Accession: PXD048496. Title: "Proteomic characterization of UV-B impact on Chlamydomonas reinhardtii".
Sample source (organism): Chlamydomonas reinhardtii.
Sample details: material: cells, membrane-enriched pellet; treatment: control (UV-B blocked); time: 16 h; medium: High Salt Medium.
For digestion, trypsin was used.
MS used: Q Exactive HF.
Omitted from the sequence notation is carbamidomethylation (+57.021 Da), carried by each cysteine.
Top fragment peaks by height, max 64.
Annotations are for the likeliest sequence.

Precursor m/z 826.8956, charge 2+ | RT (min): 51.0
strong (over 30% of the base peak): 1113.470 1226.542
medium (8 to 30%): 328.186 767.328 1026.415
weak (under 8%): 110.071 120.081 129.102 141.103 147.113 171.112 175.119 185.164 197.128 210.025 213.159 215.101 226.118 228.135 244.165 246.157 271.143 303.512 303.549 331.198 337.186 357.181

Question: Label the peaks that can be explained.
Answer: 175.119 (y1) | 246.157 (y2) | 767.328 (y6) | 1026.415 (y8) | 1113.470 (y9) | 1226.542 (y10) | 215.101 (b2) | 328.186 (b3) | 185.164 (int. LV-28) | 213.159 (int. LV)

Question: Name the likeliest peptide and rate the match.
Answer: VDLVLSCVDNYEAR (very likely)